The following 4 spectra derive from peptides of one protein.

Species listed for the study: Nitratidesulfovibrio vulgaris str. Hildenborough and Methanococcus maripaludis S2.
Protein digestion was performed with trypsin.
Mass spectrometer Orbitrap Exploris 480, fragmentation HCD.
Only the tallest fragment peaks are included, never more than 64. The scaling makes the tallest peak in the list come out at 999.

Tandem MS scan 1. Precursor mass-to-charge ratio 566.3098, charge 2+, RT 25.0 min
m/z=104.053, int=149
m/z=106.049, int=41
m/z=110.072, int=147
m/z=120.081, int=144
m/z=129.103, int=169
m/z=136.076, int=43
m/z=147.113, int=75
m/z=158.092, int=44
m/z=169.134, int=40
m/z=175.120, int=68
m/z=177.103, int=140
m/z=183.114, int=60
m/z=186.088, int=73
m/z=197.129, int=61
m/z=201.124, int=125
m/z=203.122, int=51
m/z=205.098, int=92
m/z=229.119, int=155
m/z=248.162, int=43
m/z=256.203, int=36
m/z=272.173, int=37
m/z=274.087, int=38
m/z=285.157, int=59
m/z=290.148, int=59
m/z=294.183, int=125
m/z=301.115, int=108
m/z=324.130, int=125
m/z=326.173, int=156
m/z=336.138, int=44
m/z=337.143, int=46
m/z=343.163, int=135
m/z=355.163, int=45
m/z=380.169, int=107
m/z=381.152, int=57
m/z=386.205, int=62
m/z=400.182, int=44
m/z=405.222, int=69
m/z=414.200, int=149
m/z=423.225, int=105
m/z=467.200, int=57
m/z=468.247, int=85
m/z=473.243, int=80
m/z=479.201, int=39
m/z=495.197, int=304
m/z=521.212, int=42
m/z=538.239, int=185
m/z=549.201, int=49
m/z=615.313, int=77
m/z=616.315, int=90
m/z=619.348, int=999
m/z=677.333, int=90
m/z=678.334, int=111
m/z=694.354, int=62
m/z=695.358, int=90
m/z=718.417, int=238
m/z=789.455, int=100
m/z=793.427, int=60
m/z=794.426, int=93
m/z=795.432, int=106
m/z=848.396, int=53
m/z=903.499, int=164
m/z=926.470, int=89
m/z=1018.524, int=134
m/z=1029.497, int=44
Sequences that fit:
1. LDNAVPVEFK | secure
Fragment annotation:
m/z=104.053, int=149, ann=unassigned
m/z=106.049, int=41, ann=unassigned
m/z=110.072, int=147, ann=unassigned
m/z=120.081, int=144, ann=immonium F
m/z=129.103, int=169, ann=y1-H2O
m/z=136.076, int=43, ann=unassigned
m/z=147.113, int=75, ann=y1
m/z=158.092, int=44, ann=unassigned
m/z=169.134, int=40, ann=unassigned
m/z=175.120, int=68, ann=unassigned
m/z=177.103, int=140, ann=unassigned
m/z=183.114, int=60, ann=unassigned
m/z=186.088, int=73, ann=unassigned
m/z=197.129, int=61, ann=unassigned
m/z=201.124, int=125, ann=a2
m/z=203.122, int=51, ann=unassigned
m/z=205.098, int=92, ann=unassigned
m/z=229.119, int=155, ann=b2
m/z=248.162, int=43, ann=unassigned
m/z=256.203, int=36, ann=unassigned
m/z=272.173, int=37, ann=unassigned
m/z=274.087, int=38, ann=unassigned
m/z=285.157, int=59, ann=NAV internal
m/z=290.148, int=59, ann=unassigned
m/z=294.183, int=125, ann=y2
m/z=301.115, int=108, ann=DNA internal
m/z=324.130, int=125, ann=unassigned
m/z=326.173, int=156, ann=PVE internal
m/z=336.138, int=44, ann=unassigned
m/z=337.143, int=46, ann=unassigned
m/z=343.163, int=135, ann=b3
m/z=355.163, int=45, ann=unassigned
m/z=380.169, int=107, ann=unassigned
m/z=381.152, int=57, ann=unassigned
m/z=386.205, int=62, ann=a4
m/z=400.182, int=44, ann=DNAV internal
m/z=405.222, int=69, ann=unassigned
m/z=414.200, int=149, ann=b4
m/z=423.225, int=105, ann=y3
m/z=467.200, int=57, ann=unassigned
m/z=468.247, int=85, ann=unassigned
m/z=473.243, int=80, ann=PVEF internal
m/z=479.201, int=39, ann=unassigned
m/z=495.197, int=304, ann=unassigned
m/z=521.212, int=42, ann=unassigned
m/z=538.239, int=185, ann=unassigned
m/z=549.201, int=49, ann=unassigned
m/z=615.313, int=77, ann=unassigned
m/z=616.315, int=90, ann=unassigned
m/z=619.348, int=999, ann=y5
m/z=677.333, int=90, ann=unassigned
m/z=678.334, int=111, ann=unassigned
m/z=694.354, int=62, ann=unassigned
m/z=695.358, int=90, ann=unassigned
m/z=718.417, int=238, ann=y6
m/z=789.455, int=100, ann=y7
m/z=793.427, int=60, ann=unassigned
m/z=794.426, int=93, ann=unassigned
m/z=795.432, int=106, ann=unassigned
m/z=848.396, int=53, ann=unassigned
m/z=903.499, int=164, ann=y8
m/z=926.470, int=89, ann=unassigned
m/z=1018.524, int=134, ann=y9
m/z=1029.497, int=44, ann=unassigned

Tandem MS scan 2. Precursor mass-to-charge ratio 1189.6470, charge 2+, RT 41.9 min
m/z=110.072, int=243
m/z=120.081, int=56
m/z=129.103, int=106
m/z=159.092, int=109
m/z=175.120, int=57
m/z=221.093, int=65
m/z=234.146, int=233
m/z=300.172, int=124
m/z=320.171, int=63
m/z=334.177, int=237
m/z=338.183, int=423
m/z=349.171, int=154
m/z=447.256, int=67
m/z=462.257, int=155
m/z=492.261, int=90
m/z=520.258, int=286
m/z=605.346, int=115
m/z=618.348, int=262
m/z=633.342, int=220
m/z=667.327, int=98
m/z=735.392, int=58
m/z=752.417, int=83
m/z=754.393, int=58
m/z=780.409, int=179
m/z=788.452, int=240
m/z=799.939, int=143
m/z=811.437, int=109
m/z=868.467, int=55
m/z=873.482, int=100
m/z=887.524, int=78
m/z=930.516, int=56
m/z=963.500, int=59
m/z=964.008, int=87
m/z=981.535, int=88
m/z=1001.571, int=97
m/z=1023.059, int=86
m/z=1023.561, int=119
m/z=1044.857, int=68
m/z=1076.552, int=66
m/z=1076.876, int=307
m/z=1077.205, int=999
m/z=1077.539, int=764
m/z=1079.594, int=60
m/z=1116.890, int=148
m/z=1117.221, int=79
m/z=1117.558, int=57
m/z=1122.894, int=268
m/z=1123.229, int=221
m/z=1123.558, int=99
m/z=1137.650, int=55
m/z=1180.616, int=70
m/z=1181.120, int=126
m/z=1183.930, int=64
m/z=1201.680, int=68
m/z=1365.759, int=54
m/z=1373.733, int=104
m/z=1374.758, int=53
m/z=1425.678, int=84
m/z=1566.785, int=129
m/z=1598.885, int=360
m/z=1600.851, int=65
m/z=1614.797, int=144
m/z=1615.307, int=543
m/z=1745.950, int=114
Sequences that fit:
1. GYIWLFPKGDTVNVGIGVIDSK | secure
Fragment annotation:
m/z=110.072, int=243, ann=unassigned
m/z=120.081, int=56, ann=immonium F
m/z=129.103, int=106, ann=y1-H2O
m/z=159.092, int=109, ann=immonium W
m/z=175.120, int=57, ann=unassigned
m/z=221.093, int=65, ann=b2
m/z=234.146, int=233, ann=y2
m/z=300.172, int=124, ann=unassigned
m/z=320.171, int=63, ann=unassigned
m/z=334.177, int=237, ann=b3
m/z=338.183, int=423, ann=unassigned
m/z=349.171, int=154, ann=y3
m/z=447.256, int=67, ann=unassigned
m/z=462.257, int=155, ann=y4
m/z=492.261, int=90, ann=a4
m/z=520.258, int=286, ann=b4
m/z=605.346, int=115, ann=a5
m/z=618.348, int=262, ann=y6
m/z=633.342, int=220, ann=b5
m/z=667.327, int=98, ann=unassigned
m/z=735.392, int=58, ann=unassigned
m/z=752.417, int=83, ann=a6
m/z=754.393, int=58, ann=unassigned
m/z=780.409, int=179, ann=b6
m/z=788.452, int=240, ann=y8
m/z=799.939, int=143, ann=y16^2+
m/z=811.437, int=109, ann=unassigned
m/z=868.467, int=55, ann=unassigned
m/z=873.482, int=100, ann=y17^2+
m/z=887.524, int=78, ann=y9
m/z=930.516, int=56, ann=unassigned
m/z=963.500, int=59, ann=unassigned
m/z=964.008, int=87, ann=unassigned
m/z=981.535, int=88, ann=unassigned
m/z=1001.571, int=97, ann=y10
m/z=1023.059, int=86, ann=y19^2+
m/z=1023.561, int=119, ann=y19^2+ 13C
m/z=1044.857, int=68, ann=unassigned
m/z=1076.552, int=66, ann=unassigned
m/z=1076.876, int=307, ann=unassigned
m/z=1077.205, int=999, ann=unassigned
m/z=1077.539, int=764, ann=unassigned
m/z=1079.594, int=60, ann=y20^2+
m/z=1116.890, int=148, ann=unassigned
m/z=1117.221, int=79, ann=unassigned
m/z=1117.558, int=57, ann=unassigned
m/z=1122.894, int=268, ann=unassigned
m/z=1123.229, int=221, ann=unassigned
m/z=1123.558, int=99, ann=unassigned
m/z=1137.650, int=55, ann=unassigned
m/z=1180.616, int=70, ann=unassigned
m/z=1181.120, int=126, ann=precursor-NH3^2+
m/z=1183.930, int=64, ann=unassigned
m/z=1201.680, int=68, ann=y12
m/z=1365.759, int=54, ann=unassigned
m/z=1373.733, int=104, ann=y14
m/z=1374.758, int=53, ann=unassigned
m/z=1425.678, int=84, ann=unassigned
m/z=1566.785, int=129, ann=unassigned
m/z=1598.885, int=360, ann=y16
m/z=1600.851, int=65, ann=unassigned
m/z=1614.797, int=144, ann=unassigned
m/z=1615.307, int=543, ann=unassigned
m/z=1745.950, int=114, ann=y17

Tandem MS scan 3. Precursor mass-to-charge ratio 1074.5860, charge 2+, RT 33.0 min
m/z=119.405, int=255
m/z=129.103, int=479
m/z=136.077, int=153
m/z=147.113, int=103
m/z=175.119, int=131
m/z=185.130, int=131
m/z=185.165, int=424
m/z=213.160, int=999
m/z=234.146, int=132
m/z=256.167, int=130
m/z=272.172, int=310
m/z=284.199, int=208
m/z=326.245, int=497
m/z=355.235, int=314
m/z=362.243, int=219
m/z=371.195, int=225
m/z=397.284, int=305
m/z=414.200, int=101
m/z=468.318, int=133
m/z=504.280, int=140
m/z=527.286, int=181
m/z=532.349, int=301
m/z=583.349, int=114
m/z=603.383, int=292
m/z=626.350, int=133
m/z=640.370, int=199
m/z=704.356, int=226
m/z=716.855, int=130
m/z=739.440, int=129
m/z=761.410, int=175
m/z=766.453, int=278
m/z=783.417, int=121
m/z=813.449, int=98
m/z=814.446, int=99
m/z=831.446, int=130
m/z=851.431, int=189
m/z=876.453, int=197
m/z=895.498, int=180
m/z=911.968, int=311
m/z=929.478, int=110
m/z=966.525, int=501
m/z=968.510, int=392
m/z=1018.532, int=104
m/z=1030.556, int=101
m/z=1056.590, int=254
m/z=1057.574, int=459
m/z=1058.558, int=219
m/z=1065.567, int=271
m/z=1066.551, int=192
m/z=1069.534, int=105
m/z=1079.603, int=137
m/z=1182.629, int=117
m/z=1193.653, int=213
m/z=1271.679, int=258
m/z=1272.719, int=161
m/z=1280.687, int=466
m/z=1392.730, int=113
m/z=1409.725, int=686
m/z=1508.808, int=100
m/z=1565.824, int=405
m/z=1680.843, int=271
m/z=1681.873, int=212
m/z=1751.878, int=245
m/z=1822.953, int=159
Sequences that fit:
1. IVIAADGVESNIAEYAGLKSK | secure
Fragment annotation:
m/z=119.405, int=255, ann=unassigned
m/z=129.103, int=479, ann=y1-H2O
m/z=136.077, int=153, ann=immonium Y
m/z=147.113, int=103, ann=y1
m/z=175.119, int=131, ann=unassigned
m/z=185.130, int=131, ann=IA internal
m/z=185.165, int=424, ann=a2
m/z=213.160, int=999, ann=b2
m/z=234.146, int=132, ann=y2
m/z=256.167, int=130, ann=IAA internal
m/z=272.172, int=310, ann=unassigned
m/z=284.199, int=208, ann=VIA internal
m/z=326.245, int=497, ann=b3
m/z=355.235, int=314, ann=VIAA internal
m/z=362.243, int=219, ann=y3
m/z=371.195, int=225, ann=IAAD internal
m/z=397.284, int=305, ann=b4
m/z=414.200, int=101, ann=unassigned
m/z=468.318, int=133, ann=b5
m/z=504.280, int=140, ann=unassigned
m/z=527.286, int=181, ann=unassigned
m/z=532.349, int=301, ann=y5
m/z=583.349, int=114, ann=b6
m/z=603.383, int=292, ann=y6
m/z=626.350, int=133, ann=unassigned
m/z=640.370, int=199, ann=b7
m/z=704.356, int=226, ann=unassigned
m/z=716.855, int=130, ann=unassigned
m/z=739.440, int=129, ann=b8
m/z=761.410, int=175, ann=unassigned
m/z=766.453, int=278, ann=y7
m/z=783.417, int=121, ann=y15^2+
m/z=813.449, int=98, ann=unassigned
m/z=814.446, int=99, ann=unassigned
m/z=831.446, int=130, ann=unassigned
m/z=851.431, int=189, ann=unassigned
m/z=876.453, int=197, ann=y17^2+
m/z=895.498, int=180, ann=y8
m/z=911.968, int=311, ann=y18^2+
m/z=929.478, int=110, ann=unassigned
m/z=966.525, int=501, ann=y9
m/z=968.510, int=392, ann=y19^2+
m/z=1018.532, int=104, ann=unassigned
m/z=1030.556, int=101, ann=unassigned
m/z=1056.590, int=254, ann=unassigned
m/z=1057.574, int=459, ann=unassigned
m/z=1058.558, int=219, ann=unassigned
m/z=1065.567, int=271, ann=precursor-H2O^2+
m/z=1066.551, int=192, ann=unassigned
m/z=1069.534, int=105, ann=unassigned
m/z=1079.603, int=137, ann=y10
m/z=1182.629, int=117, ann=b12
m/z=1193.653, int=213, ann=y11
m/z=1271.679, int=258, ann=unassigned
m/z=1272.719, int=161, ann=unassigned
m/z=1280.687, int=466, ann=y12
m/z=1392.730, int=113, ann=y13-NH3
m/z=1409.725, int=686, ann=y13
m/z=1508.808, int=100, ann=y14
m/z=1565.824, int=405, ann=y15
m/z=1680.843, int=271, ann=y16
m/z=1681.873, int=212, ann=unassigned
m/z=1751.878, int=245, ann=y17
m/z=1822.953, int=159, ann=y18

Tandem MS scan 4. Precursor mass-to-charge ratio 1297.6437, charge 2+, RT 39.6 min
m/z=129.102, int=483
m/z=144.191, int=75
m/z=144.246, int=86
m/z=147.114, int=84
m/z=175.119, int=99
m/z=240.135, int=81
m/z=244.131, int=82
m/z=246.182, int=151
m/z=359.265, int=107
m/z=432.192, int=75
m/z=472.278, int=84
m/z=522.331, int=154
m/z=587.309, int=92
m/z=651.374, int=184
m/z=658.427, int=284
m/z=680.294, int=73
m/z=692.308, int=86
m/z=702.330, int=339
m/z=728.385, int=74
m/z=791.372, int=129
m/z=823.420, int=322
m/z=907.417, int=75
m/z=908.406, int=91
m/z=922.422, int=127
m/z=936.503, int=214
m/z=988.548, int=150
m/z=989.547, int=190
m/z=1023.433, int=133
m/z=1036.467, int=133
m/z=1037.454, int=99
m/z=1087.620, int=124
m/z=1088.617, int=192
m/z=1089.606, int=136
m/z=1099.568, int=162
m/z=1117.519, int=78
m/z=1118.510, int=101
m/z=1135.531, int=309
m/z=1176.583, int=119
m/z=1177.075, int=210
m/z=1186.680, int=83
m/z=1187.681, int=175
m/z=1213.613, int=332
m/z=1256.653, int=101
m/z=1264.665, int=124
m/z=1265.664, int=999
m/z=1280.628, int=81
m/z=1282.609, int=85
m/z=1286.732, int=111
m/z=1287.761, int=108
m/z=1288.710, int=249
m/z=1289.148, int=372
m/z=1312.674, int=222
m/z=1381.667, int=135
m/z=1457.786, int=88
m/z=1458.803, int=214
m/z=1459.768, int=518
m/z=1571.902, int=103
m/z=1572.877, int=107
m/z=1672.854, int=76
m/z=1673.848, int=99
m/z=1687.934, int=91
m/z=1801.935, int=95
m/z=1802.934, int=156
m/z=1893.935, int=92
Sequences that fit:
1. IEKTDDGYNVFVNYLGDEYIVK | secure
Fragment annotation:
m/z=129.102, int=483, ann=y1-H2O
m/z=144.191, int=75, ann=unassigned
m/z=144.246, int=86, ann=unassigned
m/z=147.114, int=84, ann=y1
m/z=175.119, int=99, ann=unassigned
m/z=240.135, int=81, ann=unassigned
m/z=244.131, int=82, ann=unassigned
m/z=246.182, int=151, ann=y2
m/z=359.265, int=107, ann=y3
m/z=432.192, int=75, ann=unassigned
m/z=472.278, int=84, ann=b4
m/z=522.331, int=154, ann=y4
m/z=587.309, int=92, ann=b5
m/z=651.374, int=184, ann=y5
m/z=658.427, int=284, ann=unassigned
m/z=680.294, int=73, ann=unassigned
m/z=692.308, int=86, ann=unassigned
m/z=702.330, int=339, ann=b6
m/z=728.385, int=74, ann=unassigned
m/z=791.372, int=129, ann=unassigned
m/z=823.420, int=322, ann=y7
m/z=907.417, int=75, ann=unassigned
m/z=908.406, int=91, ann=unassigned
m/z=922.422, int=127, ann=b8
m/z=936.503, int=214, ann=y8
m/z=988.548, int=150, ann=unassigned
m/z=989.547, int=190, ann=unassigned
m/z=1023.433, int=133, ann=unassigned
m/z=1036.467, int=133, ann=b9
m/z=1037.454, int=99, ann=unassigned
m/z=1087.620, int=124, ann=unassigned
m/z=1088.617, int=192, ann=unassigned
m/z=1089.606, int=136, ann=unassigned
m/z=1099.568, int=162, ann=y9
m/z=1117.519, int=78, ann=b10-H2O
m/z=1118.510, int=101, ann=b19^2+
m/z=1135.531, int=309, ann=b10
m/z=1176.583, int=119, ann=y20^2+
m/z=1177.075, int=210, ann=y20^2+ 13C
m/z=1186.680, int=83, ann=unassigned
m/z=1187.681, int=175, ann=unassigned
m/z=1213.613, int=332, ann=y10
m/z=1256.653, int=101, ann=unassigned
m/z=1264.665, int=124, ann=unassigned
m/z=1265.664, int=999, ann=unassigned
m/z=1280.628, int=81, ann=unassigned
m/z=1282.609, int=85, ann=b11
m/z=1286.732, int=111, ann=unassigned
m/z=1287.761, int=108, ann=unassigned
m/z=1288.710, int=249, ann=unassigned
m/z=1289.148, int=372, ann=precursor-NH3^2+
m/z=1312.674, int=222, ann=y11
m/z=1381.667, int=135, ann=b12
m/z=1457.786, int=88, ann=unassigned
m/z=1458.803, int=214, ann=unassigned
m/z=1459.768, int=518, ann=y12
m/z=1571.902, int=103, ann=unassigned
m/z=1572.877, int=107, ann=unassigned
m/z=1672.854, int=76, ann=y14
m/z=1673.848, int=99, ann=y14 13C
m/z=1687.934, int=91, ann=unassigned
m/z=1801.935, int=95, ann=unassigned
m/z=1802.934, int=156, ann=unassigned
m/z=1893.935, int=92, ann=unassigned
Further peaks fit a co-eluting peptide: GMDKM[Oxidation]LVDDLGDVVVTNDGVTILR (2+), giving 175.12 y1, 432.19 b4, 658.43 y6, 692.31 b6, 988.55 y9, 1087.62 y10, 1186.68 y11

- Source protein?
  Digeranylgeranylglycerophospholipid reductase (MMP0388, Q6M083, Methanococcus maripaludis).

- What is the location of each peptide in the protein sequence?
  IEKTDDGYNVFVNYLGDEYIVK (125-146), IVIAADGVESNIAEYAGLKSK (149-169), GYIWLFPKGDTVNVGIGVIDSK (205-226), LDNAVPVEFK (246-255).

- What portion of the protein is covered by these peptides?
  19%, that is 75 of 390 residues.